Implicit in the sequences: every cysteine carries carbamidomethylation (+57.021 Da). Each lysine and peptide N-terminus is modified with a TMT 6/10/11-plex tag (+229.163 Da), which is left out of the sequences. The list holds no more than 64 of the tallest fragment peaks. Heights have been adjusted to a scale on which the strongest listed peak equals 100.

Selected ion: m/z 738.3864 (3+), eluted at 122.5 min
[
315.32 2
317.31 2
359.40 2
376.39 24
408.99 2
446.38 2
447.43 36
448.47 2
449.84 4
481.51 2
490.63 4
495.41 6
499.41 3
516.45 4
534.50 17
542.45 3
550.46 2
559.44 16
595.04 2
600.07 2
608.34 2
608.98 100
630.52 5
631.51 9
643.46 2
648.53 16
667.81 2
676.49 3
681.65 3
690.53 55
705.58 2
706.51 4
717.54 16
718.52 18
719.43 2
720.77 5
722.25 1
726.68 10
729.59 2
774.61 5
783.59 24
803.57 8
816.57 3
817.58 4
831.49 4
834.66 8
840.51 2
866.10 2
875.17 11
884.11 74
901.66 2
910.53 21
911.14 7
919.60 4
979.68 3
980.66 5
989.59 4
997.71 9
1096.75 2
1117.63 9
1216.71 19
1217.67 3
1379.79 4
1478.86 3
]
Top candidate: SPQTCWQVYVSNSAK, 99%
Modifications: only the fixed ones
Elemental formula: C92[13C]8H155N23[15N]2O29S
Theoretical neutral mass: 2212.1352 Da
Intensity explained: 89%
Cleavages seen: 13 of 14
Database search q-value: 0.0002
Source protein: Integrator complex subunit 6 (INTS6, Q9UL03)
Organism: Homo sapiens
Residues whose order the peaks leave open: P2-Q3
Annotation:
m/z 376.39: y1
m/z 447.43: y2
m/z 534.50: y3
m/z 648.53: y4
m/z 834.66: y6
m/z 997.71: y7
m/z 499.41: y7^2
m/z 1096.75: y8
m/z 317.31: b1
m/z 542.45: b3
m/z 643.46: b4
m/z 803.57: b5
m/z 989.59: b6
m/z 1117.63: b7
m/z 559.44: b7^2
m/z 1216.71: b8
m/z 608.98: b8^2
m/z 1379.79: b9
m/z 690.53: b9^2
m/z 1478.86: b10
m/z 783.59: b11^2
m/z 884.11: b13^2
m/z 919.60: b14^2
m/z 516.45: y3-18
m/z 630.52: y4-18
m/z 631.51: y4-17
m/z 717.54: y5-18
m/z 718.52: y5-17
m/z 816.57: y6-18
m/z 817.58: y6-17
m/z 979.68: y7-18
m/z 980.66: y7-17
m/z 550.46: b7-18^2
m/z 600.07: b8-18^2
m/z 681.65: b9-18^2
m/z 774.61: b11-18^2
m/z 831.49: b12-18^2
m/z 875.17: b13-18^2
m/z 910.53: b14-18^2
m/z 448.47: y2 13C
m/z 719.43: y5-17 13C
m/z 1217.67: b8 13C

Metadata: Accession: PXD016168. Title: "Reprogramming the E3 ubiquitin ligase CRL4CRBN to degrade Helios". The sample is from Homo sapiens. Recorded for this sample: run type: fraction series; strain: Jurkat; material: cells; health: T-cell acute lymphoblastic leukemia cell line; time: 4 hours; tmt channels: vehicle (DMSO) x3, ALV1 1 µM, ALV2 1 µM; fraction: 20. Proteins were digested with trypsin. The measurements used Orbitrap Fusion Lumos as the mass spectrometer and CID for fragmentation. Expect fragment mass errors of up to 0.5 m/z.